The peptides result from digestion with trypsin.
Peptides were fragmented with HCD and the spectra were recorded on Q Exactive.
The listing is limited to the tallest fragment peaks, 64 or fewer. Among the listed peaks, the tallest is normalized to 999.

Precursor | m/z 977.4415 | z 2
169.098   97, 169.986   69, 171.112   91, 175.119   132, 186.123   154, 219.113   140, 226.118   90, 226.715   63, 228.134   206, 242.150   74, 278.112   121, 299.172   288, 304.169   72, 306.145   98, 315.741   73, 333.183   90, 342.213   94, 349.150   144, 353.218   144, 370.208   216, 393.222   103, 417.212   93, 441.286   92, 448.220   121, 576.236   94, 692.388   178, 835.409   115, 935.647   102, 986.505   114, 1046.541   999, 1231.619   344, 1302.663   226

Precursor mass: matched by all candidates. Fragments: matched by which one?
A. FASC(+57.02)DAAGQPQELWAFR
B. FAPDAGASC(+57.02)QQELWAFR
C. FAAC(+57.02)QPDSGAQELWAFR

Answer: A

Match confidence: 0.90
Matched peaks: 175.119: y1, 219.113: b2, 226.118: int. QP, 306.145: b3, 393.222: y3, 692.388: y5, 1046.541: y8, 1231.619: y10, 1302.663: y11